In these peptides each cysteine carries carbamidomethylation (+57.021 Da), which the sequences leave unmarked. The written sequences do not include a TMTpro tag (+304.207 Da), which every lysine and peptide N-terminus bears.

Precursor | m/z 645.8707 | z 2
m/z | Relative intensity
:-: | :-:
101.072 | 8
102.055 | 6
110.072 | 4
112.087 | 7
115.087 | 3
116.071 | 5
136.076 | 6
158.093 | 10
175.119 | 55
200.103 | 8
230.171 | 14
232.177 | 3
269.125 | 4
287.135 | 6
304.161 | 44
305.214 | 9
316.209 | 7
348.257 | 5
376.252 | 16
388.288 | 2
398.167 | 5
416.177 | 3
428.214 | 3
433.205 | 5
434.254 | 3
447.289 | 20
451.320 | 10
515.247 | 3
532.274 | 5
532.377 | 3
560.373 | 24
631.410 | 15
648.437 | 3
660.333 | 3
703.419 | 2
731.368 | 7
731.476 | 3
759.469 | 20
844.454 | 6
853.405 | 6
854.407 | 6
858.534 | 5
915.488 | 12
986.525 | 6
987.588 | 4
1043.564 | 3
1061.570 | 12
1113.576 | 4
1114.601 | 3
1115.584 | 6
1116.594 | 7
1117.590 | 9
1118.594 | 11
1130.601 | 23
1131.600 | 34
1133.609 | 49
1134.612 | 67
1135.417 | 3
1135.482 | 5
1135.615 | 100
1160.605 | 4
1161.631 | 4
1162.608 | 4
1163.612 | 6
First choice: AAIAQVEER (almost certain)
Elemental formula: C49[13C]7H96N14[15N]2O18
Monoisotopic mass: 1289.7264 Da
Intensity explained: 40%
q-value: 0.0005
Observed mass: 1289.727 Da
Peaks accounted for:
175.119  y1
304.161  y2
433.205  y3
532.274  y4
660.333  y5
731.368  y6
844.454  y7
915.488  y8
376.252  b1
447.289  b2
560.373  b3
631.410  b4
759.469  b5
858.534  b6
987.588  b7
158.093  y1-NH3
287.135  y2-NH3
416.177  y3-NH3
515.247  y4-NH3
348.257  a1
532.377  a3
731.476  a5
428.214  int(AQVE)
101.072  imm Q
102.055  imm E
112.087  imm R-NH3
305.214  tag ion

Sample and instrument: The sample was sourced from Arabidopsis thaliana. The digesting enzyme was trypsin. Mass spectrometer: Q Exactive HF. Fragmentation method: HCD.